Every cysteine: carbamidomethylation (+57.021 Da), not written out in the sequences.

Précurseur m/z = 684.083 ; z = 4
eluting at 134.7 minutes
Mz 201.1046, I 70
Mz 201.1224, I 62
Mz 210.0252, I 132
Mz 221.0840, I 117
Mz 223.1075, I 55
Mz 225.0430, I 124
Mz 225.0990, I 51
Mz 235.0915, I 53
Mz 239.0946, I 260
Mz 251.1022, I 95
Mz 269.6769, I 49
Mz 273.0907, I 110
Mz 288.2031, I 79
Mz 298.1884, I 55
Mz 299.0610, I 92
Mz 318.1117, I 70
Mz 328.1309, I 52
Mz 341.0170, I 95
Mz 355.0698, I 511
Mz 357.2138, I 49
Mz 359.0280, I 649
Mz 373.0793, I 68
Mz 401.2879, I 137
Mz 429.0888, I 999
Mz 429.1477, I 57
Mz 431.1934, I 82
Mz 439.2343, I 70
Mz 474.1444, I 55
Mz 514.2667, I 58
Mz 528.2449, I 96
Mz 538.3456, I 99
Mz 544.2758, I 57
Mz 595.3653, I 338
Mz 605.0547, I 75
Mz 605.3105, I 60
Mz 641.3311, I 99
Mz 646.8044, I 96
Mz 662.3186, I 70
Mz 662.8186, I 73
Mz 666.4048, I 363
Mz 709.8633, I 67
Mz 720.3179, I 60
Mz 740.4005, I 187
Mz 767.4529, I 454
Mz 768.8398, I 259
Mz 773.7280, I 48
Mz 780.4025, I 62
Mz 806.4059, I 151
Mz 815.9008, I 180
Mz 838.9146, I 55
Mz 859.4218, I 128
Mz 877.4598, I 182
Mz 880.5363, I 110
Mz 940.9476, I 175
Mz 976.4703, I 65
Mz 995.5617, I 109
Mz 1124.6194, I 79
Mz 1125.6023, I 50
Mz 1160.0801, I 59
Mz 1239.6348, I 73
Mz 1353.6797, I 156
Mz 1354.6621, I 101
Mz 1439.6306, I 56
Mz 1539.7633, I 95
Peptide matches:
1. DAMPPAFDIVHWNDEDITAGHLLR (0.99)
Molecular formula: C122H181N33O37S
Theoretical neutral mass: 2732.3017 Da
Intensity explained: 31%
Bonds covered: 14 of 23
Precursor neutral mass: 2732.303 Da
Fragment assignments: 269.68 y4++ | 288.20 y2 | 298.19 y5++ | 318.11 b3 | 401.29 y3 | 431.19 PAFD internal | 474.14 NDED internal | 528.24 PPAFD internal | 538.35 y4 | 544.28 PAFDI internal | 595.37 y5 | 641.33 PPAFDI internal | 666.40 y6 | 767.45 y7 | 773.73 y20+++ | 838.91 y14++ | 880.54 y8 | 995.56 y9 | 1160.08 y20++ | 1239.63 y11 | 1353.68 y12 | 1539.76 y13

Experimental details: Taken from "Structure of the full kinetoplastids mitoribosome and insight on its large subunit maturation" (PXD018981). Organisms in this study: Leishmania tarentolae and Trypanosoma cruzi cruzi. The enzyme used for digestion was trypsin. Setup: Q Exactive, HCD.